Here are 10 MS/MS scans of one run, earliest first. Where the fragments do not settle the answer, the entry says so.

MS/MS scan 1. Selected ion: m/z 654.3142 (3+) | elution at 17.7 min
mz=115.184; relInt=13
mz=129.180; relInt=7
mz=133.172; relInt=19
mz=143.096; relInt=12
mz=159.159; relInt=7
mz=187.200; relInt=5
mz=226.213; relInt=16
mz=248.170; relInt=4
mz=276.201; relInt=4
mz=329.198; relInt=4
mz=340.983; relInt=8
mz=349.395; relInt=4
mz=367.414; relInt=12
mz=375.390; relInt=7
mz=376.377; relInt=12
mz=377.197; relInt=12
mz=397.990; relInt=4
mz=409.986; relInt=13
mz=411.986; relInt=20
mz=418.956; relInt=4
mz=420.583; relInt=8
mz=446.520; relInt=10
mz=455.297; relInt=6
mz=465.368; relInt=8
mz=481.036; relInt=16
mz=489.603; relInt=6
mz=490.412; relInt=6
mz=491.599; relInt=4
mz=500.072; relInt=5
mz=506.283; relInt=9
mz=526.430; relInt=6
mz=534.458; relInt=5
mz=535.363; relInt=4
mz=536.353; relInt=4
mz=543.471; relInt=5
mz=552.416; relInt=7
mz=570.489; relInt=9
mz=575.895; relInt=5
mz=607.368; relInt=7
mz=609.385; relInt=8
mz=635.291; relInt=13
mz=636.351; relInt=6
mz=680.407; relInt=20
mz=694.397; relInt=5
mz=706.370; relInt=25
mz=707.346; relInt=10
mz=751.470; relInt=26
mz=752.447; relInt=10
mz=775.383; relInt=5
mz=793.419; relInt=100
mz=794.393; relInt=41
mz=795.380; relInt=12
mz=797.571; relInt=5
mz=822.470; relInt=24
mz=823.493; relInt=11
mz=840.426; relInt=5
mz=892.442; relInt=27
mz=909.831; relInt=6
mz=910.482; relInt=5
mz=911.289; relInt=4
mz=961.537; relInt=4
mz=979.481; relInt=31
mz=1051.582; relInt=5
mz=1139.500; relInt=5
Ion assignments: y3+ +TEK at 377.20, y5+ +EE at 635.29, y8+ +VSA at 892.44, y9+ +S at 979.48, y10+ +C[+57.0215] at 1139.50, b7+ at 607.37, b8+ +S at 694.40, b10+ +GA at 822.47
Potential peptides: {"AAPKPAASGAC[+57.0215]SVSAEETEK": "90%"}
Theoretical neutral mass: 1959.9208 Da
Mass error: +0.0 ppm
Intensity explained: 17%
Order not fixed by the main ion series: A1-A7, G9-A10, V13-A15, T18-K20

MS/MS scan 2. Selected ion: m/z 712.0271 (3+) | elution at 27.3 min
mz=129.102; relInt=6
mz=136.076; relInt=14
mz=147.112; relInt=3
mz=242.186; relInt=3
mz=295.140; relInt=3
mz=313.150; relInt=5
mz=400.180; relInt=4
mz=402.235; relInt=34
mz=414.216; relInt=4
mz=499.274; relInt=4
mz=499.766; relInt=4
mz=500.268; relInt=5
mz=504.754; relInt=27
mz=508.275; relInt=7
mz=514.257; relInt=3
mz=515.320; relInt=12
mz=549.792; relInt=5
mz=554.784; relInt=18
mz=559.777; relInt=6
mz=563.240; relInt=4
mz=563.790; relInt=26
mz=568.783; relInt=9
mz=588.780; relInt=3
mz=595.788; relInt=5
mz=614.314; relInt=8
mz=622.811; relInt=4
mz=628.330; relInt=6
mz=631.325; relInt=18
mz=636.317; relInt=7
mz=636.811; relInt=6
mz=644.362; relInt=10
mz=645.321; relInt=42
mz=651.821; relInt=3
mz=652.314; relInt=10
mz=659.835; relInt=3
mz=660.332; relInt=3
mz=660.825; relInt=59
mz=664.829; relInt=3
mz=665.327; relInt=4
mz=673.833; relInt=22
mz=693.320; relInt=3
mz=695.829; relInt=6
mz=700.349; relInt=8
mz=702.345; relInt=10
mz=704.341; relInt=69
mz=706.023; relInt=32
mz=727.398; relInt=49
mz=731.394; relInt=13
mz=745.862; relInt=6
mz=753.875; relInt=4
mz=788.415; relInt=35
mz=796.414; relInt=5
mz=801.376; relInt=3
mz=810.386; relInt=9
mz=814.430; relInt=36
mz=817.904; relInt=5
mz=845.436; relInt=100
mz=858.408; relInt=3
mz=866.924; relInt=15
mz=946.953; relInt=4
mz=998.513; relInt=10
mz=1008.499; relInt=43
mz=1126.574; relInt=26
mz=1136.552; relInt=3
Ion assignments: y1+ +K at 147.11, y4+ +PSA at 402.24, y5+ +L at 515.32, y6+ +E at 644.36, y7+ +S at 731.39, y8+ +G at 788.42, y9+ +G at 845.44, y10+ +Y at 1008.50, y10++ at 504.75, y11+ +Q at 1136.55, y11++ at 568.78, y13++ +PS at 660.83, y14++ +S at 704.34, y15++ +V at 753.88, y16++ +Q at 817.90, y18++ +EE at 946.95, b2+ +IK at 242.19, b4+ +EE at 500.27, b5+ +Q at 628.33, b6+ +V at 727.40, b7+ +S at 814.43, b9+ +PS at 998.51, b9++ at 499.77, b10+ +Q at 1126.57, b10++ at 563.79, b11++ +Y at 645.32, b12++ +G at 673.83, b13++ +G at 702.35, b14++ +S at 745.86, b15++ +E at 810.39, b16++ +L at 866.92, y1-H2O+ at 129.10, y9-H2O++ at 414.22, y11-H2O++ at 559.78, y13-H2O++ at 651.82, y13-NH3++ at 652.31, y14-NH3++ at 695.83, b7-H2O+ at 796.41, b10-H2O++ at 554.78, b11-H2O++ at 636.32, b11-NH3++ at 636.81, b12-H2O++ at 664.83, b12-NH3++ at 665.33, b15-H2O++ at 801.38, b16-NH3++ at 858.41, precursor-H2O+++ at 706.02, int(PSQ-H2O) at 295.14, int(PSQ) at 313.15, int(SPSQ) at 400.18, imm(Y) at 136.08
Potential peptides: {"IKEEQVSPSQYGGSELPSAK": "99%"}
Theoretical neutral mass: 2133.0590 Da
Mass error: +0.2 ppm
Intensity explained: 91%
Order not fixed by the main ion series: I1-K2, P8-S9, P17-A19

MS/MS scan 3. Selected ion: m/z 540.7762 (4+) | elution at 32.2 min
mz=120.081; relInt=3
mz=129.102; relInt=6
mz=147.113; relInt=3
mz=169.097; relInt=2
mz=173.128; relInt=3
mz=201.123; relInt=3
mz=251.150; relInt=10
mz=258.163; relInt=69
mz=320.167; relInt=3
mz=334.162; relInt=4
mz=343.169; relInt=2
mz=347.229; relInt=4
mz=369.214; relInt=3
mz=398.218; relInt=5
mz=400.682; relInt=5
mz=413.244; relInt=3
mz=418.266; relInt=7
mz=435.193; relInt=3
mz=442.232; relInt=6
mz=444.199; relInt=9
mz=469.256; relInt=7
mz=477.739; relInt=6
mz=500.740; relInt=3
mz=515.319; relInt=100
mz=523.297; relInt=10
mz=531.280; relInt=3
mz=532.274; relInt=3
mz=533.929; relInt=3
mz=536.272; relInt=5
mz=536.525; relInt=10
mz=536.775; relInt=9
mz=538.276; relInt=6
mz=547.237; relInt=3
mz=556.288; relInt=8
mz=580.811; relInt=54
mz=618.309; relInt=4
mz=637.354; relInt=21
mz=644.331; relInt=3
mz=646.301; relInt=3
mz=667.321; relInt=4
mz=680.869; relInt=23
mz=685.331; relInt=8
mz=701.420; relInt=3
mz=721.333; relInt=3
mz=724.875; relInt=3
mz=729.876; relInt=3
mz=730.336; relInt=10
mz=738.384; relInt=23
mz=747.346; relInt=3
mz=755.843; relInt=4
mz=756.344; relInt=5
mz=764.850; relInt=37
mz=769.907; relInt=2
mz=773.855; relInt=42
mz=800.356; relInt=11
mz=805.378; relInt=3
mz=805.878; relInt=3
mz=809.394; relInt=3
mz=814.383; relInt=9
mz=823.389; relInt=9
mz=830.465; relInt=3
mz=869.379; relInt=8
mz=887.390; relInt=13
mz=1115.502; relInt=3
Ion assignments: y1+ +K at 147.11, y3+ +SL at 347.23, y4+ +A at 418.27, y5+ +P at 515.32, y5++ at 258.16, y7+ +SV at 701.42, y8+ +E at 830.47, y10++ +SK at 523.30, y11++ +D at 580.81, y12++ +L at 637.35, y13++ +S at 680.87, y14++ +D at 738.38, b2+ +LH at 251.15, b3+ +F at 398.22, b4+ +A at 469.26, b5+ +S at 556.29, b6+ +E at 685.33, b6++ at 343.17, b7+ +D at 800.36, b7++ at 400.68, b8+ +S at 887.39, b8++ at 444.20, b9++ +L at 500.74, b10+ +D at 1115.50, b13++ +SKE at 730.34, b14++ +S at 773.86, b15++ +V at 823.39, y1-H2O+ at 129.10, y4-NH3++ at 201.12, y14-NH3++ at 729.88, b5-H2O+ at 538.28, b6-H2O+ at 667.32, b6-H2O++ at 334.16, b8-H2O+ at 869.38, b8-H2O++ at 435.19, b13-H2O++ at 721.33, b14-H2O++ at 764.85, b15-H2O++ at 814.38, precursor-H2O++++ at 536.27, int(PA) at 169.10, int(PASL) at 369.21, imm(F) at 120.08, precursor-H2O++++ isotope at 536.53, precursor-H2O++++ 2nd isotope at 536.78
Potential peptides: {"LHFASEDSLDSKESVPASLK": "99%"}
Theoretical neutral mass: 2159.0746 Da
Mass error: +0.5 ppm
Intensity explained: 90%
Order not fixed by the main ion series: L1-H2, S11-K12, S18-L19

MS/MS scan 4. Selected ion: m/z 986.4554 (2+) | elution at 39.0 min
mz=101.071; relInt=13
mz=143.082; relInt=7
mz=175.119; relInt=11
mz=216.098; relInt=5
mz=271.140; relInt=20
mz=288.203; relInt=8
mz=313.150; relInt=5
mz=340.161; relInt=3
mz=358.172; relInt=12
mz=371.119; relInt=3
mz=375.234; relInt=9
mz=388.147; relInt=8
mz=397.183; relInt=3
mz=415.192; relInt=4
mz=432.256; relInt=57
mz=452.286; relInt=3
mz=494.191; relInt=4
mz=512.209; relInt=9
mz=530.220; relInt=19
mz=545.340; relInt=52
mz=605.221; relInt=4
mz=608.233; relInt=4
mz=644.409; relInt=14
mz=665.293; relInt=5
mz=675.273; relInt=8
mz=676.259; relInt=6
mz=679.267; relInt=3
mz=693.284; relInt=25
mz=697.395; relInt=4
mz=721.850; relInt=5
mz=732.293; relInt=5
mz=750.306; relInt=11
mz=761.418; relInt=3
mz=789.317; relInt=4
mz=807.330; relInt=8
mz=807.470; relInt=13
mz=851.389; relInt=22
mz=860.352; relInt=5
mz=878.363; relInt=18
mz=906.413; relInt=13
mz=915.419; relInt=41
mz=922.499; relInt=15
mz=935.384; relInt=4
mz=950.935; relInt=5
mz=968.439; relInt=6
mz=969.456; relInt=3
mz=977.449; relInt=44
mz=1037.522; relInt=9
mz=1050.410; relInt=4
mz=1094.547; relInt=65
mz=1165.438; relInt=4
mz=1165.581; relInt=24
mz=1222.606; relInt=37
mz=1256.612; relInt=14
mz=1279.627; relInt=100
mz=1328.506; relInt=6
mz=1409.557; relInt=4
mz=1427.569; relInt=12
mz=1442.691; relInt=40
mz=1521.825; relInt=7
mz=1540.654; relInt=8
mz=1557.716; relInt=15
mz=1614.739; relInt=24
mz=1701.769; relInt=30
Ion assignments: y1+ +R at 175.12, y2+ +L at 288.20, y3+ +S at 375.23, y4+ +G at 432.26, y5+ +L at 545.34, y6+ +V at 644.41, y7+ +Y at 807.47, y8+ +D at 922.50, y9+ +D at 1037.52, y10+ +G at 1094.55, y11+ +A at 1165.58, y12+ +G at 1222.61, y13+ +G at 1279.63, y14+ +Y at 1442.69, y14++ at 721.85, y15+ +D at 1557.72, y16+ +G at 1614.74, y17+ +S at 1701.77, y17++ at 851.39, y18++ +Q at 915.42, y19++ +A at 950.94, b2+ +AA at 143.08, b3+ +Q at 271.14, b4+ +S at 358.17, b5+ +G at 415.19, b6+ +D at 530.22, b7+ +Y at 693.28, b8+ +G at 750.31, b9+ +G at 807.33, b10+ +A at 878.36, b11+ +G at 935.38, b12+ +D at 1050.41, b13+ +D at 1165.44, b14+ +Y at 1328.51, b15+ +V at 1427.57, b16+ +L at 1540.65, y18-H2O++ at 906.41, b4-H2O+ at 340.16, b5-H2O+ at 397.18, b6-H2O+ at 512.21, b7-H2O+ at 675.27, b7-NH3+ at 676.26, b8-H2O+ at 732.29, b9-H2O+ at 789.32, b10-H2O+ at 860.35, b15-H2O+ at 1409.56, a7+ at 665.29, precursor-H2O++ at 977.45, int(QS) at 216.10, int(QSGD) at 388.15, imm(Q) at 101.07
Potential peptides: {"AAQSGDYGGAGDDYVLGSLR": "99%"}
Theoretical neutral mass: 1970.8970 Da
Mass error: -0.4 ppm
Intensity explained: 93%
Order not fixed by the main ion series: none

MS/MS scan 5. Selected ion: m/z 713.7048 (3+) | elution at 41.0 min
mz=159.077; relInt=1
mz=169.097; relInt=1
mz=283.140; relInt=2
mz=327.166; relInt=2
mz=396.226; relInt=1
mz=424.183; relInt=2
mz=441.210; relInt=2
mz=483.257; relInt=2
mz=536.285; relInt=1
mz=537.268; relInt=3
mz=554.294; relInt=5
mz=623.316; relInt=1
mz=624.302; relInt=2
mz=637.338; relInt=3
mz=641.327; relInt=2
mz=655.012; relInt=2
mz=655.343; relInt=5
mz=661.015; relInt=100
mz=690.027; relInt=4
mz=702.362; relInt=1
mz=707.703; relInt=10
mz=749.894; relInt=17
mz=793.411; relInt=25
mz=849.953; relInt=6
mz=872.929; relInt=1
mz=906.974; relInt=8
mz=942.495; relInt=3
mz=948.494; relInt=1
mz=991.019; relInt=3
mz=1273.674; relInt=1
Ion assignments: y11+ at 1273.67, y11++ at 637.34, y13++ +PQ at 749.89, y14++ +S at 793.41, y15++ +L at 849.95, y16++ +N at 906.97, y17++ +A at 942.50, y18++ +P at 991.02, y18+++ at 661.02, y19+++ +S at 690.03, b2+ +AS at 159.08, b4+ +PA at 327.17, b5+ +N at 441.21, b6+ +L at 554.29, b7+ +S at 641.33, b5-NH3+ at 424.18, b6-H2O+ at 536.29, b6-NH3+ at 537.27, b7-H2O+ at 623.32, b7-NH3+ at 624.30, precursor-H2O+++ at 707.70, int(PA) at 169.10, int(PAN) at 283.14, int(PANL) at 396.23, int(PANLS) at 483.26
Potential peptides: {"ASPANLSPQPEVYGHFLGVR": "90%"}
Theoretical neutral mass: 2138.0909 Da
Mass error: +0.8 ppm
Intensity explained: 95%
Order not fixed by the main ion series: P8-Q9, P10-R20

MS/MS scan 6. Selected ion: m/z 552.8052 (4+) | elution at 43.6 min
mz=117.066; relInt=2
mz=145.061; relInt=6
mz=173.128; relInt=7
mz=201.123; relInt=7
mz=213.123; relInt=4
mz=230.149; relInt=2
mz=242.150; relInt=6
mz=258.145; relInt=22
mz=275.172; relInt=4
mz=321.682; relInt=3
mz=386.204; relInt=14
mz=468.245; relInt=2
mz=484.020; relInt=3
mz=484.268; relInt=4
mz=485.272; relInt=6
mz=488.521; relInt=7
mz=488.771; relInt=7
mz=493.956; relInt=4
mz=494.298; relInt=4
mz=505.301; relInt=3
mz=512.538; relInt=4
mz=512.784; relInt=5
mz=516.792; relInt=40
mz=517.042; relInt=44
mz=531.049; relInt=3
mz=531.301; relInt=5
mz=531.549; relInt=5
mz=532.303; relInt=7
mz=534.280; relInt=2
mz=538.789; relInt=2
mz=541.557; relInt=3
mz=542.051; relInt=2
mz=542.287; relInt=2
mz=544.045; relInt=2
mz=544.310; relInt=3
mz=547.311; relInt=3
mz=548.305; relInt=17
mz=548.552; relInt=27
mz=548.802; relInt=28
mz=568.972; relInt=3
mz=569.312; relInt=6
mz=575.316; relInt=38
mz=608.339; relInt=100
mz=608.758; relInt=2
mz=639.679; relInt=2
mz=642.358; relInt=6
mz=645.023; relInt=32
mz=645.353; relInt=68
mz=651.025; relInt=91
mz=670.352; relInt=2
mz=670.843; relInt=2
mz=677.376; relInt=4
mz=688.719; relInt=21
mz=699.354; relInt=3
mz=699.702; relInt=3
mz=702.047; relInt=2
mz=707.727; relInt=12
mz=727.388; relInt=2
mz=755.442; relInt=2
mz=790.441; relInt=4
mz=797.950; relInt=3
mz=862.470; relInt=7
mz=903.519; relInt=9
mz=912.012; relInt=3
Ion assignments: y5+ at 505.30, y6+ +H at 642.36, y6++ at 321.68, y7+ +I at 755.44, y13+++ at 493.96, y14++ +D at 797.95, y14+++ at 532.30, y15++ +E at 862.47, y15+++ at 575.32, y16++ +V at 912.01, y16+++ at 608.34, y17+++ +Q at 651.03, y17++++ at 488.52, y18+++ +L at 688.72, y18++++ at 516.79, y19+++ +G at 707.73, y19++++ at 531.05, b2+ +SG at 145.06, b3+ +L at 258.15, b4+ +Q at 386.20, b5+ +V at 485.27, b12++ at 670.84, b13++ +I at 727.39, b5-NH3+ at 468.25, a2+ at 117.07, a3+ at 230.15, precursor-H2O++++ at 548.31, precursor-NH3++++ at 548.55, int(VT-CO) at 173.13, int(VT) at 201.12, int(LQ) at 242.15, y17++++ isotope at 488.77, y18++++ isotope at 517.04, y19++++ isotope at 531.30, y19++++ 2nd isotope at 531.55, precursor-NH3++++ isotope at 548.80
Potential peptides: {"SGLQVEDLDRLNIIHVTGTK": "99%"}
Theoretical neutral mass: 2207.1910 Da
Mass error: +0.3 ppm
Intensity explained: 75%
Order not fixed by the main ion series: L8-N12, V16-K20

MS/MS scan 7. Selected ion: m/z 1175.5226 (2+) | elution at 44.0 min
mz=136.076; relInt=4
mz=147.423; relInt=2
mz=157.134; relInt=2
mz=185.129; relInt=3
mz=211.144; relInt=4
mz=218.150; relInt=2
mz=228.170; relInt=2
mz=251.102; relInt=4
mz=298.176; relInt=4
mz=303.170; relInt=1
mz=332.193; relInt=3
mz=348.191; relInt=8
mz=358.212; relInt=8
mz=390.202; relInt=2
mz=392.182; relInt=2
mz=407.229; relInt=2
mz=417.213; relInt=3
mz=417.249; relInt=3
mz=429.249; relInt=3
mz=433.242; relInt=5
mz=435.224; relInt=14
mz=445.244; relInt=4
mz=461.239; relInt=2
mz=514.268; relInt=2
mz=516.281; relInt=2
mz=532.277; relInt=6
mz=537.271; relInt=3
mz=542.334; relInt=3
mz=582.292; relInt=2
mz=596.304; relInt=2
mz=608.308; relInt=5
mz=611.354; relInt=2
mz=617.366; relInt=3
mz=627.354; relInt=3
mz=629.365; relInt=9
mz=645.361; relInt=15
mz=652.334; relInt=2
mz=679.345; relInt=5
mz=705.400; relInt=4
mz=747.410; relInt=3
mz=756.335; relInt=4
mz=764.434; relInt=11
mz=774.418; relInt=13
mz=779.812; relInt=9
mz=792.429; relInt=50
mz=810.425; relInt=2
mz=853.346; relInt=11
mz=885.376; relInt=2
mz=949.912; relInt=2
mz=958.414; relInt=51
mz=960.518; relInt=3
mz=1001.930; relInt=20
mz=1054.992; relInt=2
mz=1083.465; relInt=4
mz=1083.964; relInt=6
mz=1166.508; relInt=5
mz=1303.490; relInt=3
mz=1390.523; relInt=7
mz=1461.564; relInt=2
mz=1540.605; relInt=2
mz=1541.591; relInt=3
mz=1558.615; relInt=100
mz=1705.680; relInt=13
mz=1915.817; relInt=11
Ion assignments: y2+ +AK at 218.15, y3+ +N at 332.19, y4+ +T at 433.24, y5+ +Y at 596.30, y6+ +C[+57.0215] at 756.34, y7+ +E at 885.38, y10+ +EC[+57.0215]E at 1303.49, y11+ +S at 1390.52, y12+ +A at 1461.56, y13+ +P at 1558.62, y13++ at 779.81, y14+ +F at 1705.68, y14++ at 853.35, y16+ +PL at 1915.82, y16++ at 958.41, y17++ +S at 1001.93, y18++ +Y at 1083.47, b2+ +AL at 185.13, b3+ +Y at 348.19, b4+ +S at 435.22, b5+ +P at 532.28, b6+ +L at 645.36, b7+ +F at 792.43, b9+ +PA at 960.52, y13-H2O+ at 1540.61, y13-NH3+ at 1541.59, b4-H2O+ at 417.21, b5-H2O+ at 514.27, b6-H2O+ at 627.35, b7-H2O+ at 774.42, a2+ at 157.13, a4+ at 407.23, a6+ at 617.37, a7+ at 764.43, precursor-H2O++ at 1166.51, int(PL) at 211.14, int(YS) at 251.10, int(SPL) at 298.18, int(PLF) at 358.21, int(LFPA) at 429.25, int(SPLF) at 445.24, int(LYSP) at 461.24, imm(Y) at 136.08, y18++ isotope at 1083.96
Potential peptides: {"ALYSPLFPASEC[+57.0215]EEC[+57.0215]YTNAK": "99%"}
Theoretical neutral mass: 2349.0293 Da
Mass error: +0.6 ppm
Intensity explained: 89%
Order not fixed by the main ion series: A1-L2, E11-E13, A19-K20

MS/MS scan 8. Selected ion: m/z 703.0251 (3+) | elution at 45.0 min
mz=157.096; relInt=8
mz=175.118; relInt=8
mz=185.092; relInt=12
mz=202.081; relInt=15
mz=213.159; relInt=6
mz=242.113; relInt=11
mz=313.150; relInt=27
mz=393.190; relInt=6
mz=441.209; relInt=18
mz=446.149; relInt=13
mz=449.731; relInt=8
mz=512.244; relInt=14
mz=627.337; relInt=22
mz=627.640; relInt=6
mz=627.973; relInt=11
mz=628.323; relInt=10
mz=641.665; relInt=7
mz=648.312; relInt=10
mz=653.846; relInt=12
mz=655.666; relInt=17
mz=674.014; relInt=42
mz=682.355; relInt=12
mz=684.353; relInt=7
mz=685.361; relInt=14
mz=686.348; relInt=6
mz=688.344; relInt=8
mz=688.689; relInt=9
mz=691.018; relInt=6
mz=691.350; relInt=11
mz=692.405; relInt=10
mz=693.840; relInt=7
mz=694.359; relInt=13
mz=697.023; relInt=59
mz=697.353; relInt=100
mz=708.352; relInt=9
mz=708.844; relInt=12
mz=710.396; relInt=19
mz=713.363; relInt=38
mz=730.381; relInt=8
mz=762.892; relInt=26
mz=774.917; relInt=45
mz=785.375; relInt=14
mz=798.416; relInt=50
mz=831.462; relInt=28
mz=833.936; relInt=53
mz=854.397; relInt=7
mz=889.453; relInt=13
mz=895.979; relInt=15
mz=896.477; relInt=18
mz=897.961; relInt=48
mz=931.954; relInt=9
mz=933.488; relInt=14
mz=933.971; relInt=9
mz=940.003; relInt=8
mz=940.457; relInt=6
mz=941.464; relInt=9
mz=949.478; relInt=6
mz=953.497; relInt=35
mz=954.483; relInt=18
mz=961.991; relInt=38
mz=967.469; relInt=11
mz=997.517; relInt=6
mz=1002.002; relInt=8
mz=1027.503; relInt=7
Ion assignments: y1+ +R at 175.12, y5+ at 648.31, y6+ +H at 785.38, y6++ at 393.19, y7++ +L at 449.73, y8+ +E at 1027.50, y10++ +LL at 627.34, y12++ +GD at 713.36, y13++ +V at 762.89, y14++ +A at 798.42, y15++ +A at 833.94, y16++ +Q at 897.96, y17++ +A at 933.49, y18++ +G at 961.99, y18+++ at 641.67, y19+++ +P at 674.01, b2+ +SP at 185.09, b3+ +G at 242.11, b4+ +A at 313.15, b5+ +Q at 441.21, b6+ +A at 512.24, b8+ +AV at 682.36, b10+ +GD at 854.40, b11+ +L at 967.47, b15++ at 730.38, y16-NH3++ at 889.45, y19-NH3++ at 1002.00, b11-H2O+ at 949.48, a2+ at 157.10, precursor-H2O+++ at 697.02, precursor-NH3+++ at 697.35
Potential peptides: {"SPGAQAAVGDLLELHC[+57.0215]EALR": "99%"}
Theoretical neutral mass: 2106.0528 Da
Mass error: +0.3 ppm
Intensity explained: 62%
Order not fixed by the main ion series: G9-D10, C16-L19

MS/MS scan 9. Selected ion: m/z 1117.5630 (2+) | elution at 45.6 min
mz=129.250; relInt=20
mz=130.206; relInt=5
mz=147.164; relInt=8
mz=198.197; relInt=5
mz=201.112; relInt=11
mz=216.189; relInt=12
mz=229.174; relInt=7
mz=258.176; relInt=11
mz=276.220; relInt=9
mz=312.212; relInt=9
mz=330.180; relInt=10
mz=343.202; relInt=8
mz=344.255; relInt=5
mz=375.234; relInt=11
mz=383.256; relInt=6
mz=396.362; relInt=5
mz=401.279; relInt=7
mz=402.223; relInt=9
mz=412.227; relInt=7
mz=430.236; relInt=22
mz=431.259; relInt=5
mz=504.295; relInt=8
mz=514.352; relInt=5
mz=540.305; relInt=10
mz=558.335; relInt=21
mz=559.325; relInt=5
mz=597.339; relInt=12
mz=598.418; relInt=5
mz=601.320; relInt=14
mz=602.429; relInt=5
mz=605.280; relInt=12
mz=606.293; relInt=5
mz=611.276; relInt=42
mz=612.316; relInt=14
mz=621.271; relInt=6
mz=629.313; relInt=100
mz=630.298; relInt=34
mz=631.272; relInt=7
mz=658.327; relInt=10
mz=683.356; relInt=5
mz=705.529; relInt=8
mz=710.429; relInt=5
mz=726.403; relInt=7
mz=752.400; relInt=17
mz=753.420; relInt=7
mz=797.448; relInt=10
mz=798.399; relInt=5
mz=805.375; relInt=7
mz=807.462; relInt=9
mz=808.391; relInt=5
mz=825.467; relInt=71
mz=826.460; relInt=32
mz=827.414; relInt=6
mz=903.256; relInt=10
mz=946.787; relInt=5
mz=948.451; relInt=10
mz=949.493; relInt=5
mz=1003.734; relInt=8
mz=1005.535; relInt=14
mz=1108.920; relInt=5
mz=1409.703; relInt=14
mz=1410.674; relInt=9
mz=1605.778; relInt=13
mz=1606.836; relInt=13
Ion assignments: y9+ at 1005.54, y12+ +PC[+57.0215]F at 1409.70, y14+ +PV at 1605.78, b7+ at 629.31, b12-H2O++ at 606.29
Potential peptides: {"DIGGSKAPVPC[+57.0215]FGPVFTEVEK": "60%"}

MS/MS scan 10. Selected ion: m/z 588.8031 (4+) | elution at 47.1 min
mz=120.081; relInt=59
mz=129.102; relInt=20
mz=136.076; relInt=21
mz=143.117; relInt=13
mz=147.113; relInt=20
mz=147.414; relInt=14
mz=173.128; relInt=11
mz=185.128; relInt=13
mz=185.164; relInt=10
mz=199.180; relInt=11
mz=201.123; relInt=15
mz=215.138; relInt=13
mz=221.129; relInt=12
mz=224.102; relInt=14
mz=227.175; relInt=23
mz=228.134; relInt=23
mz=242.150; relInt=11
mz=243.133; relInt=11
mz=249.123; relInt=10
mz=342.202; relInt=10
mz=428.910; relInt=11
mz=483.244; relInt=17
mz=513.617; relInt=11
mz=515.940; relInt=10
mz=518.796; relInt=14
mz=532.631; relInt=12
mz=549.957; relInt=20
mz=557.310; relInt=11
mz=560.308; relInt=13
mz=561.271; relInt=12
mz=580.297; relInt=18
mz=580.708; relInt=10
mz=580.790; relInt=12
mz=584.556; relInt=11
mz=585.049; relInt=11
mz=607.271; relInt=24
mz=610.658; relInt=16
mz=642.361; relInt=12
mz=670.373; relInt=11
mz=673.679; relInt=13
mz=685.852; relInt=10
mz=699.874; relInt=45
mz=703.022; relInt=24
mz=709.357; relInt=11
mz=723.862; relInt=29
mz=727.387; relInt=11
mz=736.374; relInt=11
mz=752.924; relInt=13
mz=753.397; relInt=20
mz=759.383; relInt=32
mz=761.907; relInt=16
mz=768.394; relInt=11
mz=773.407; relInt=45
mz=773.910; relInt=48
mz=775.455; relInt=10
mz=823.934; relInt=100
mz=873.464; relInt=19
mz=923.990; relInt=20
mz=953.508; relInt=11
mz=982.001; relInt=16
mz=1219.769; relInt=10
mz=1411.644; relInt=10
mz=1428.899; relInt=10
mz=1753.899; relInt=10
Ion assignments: y1+ +K at 147.11, y9++ at 557.31, y11++ +GL at 642.36, y12++ +D at 699.87, y13++ +F at 773.41, y13+++ at 515.94, y14++ +T at 823.93, y15++ +V at 873.46, y16++ +T at 923.99, b2+ +LN at 228.13, b5+ +YDT at 607.27, y1-H2O+ at 129.10, imm(F) at 120.08, imm(Y) at 136.08, y13++ isotope at 773.91
Potential peptides: {"LNYDTVTFDGLHISLC[+57.0215]DLKK": "90%"}
Theoretical neutral mass: 2351.1831 Da
Mass error: +0.1 ppm
Intensity explained: 42%
Order not fixed by the main ion series: L1-N2, Y3-D4, G10-L11, H12-K19

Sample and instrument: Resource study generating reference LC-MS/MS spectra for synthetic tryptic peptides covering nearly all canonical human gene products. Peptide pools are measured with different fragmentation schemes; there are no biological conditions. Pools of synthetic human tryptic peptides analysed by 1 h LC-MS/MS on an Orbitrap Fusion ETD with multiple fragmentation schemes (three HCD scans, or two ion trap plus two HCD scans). Recorded for this sample: run type: standard. Peptide fragmentation: HCD. The peptides are synthetic standards.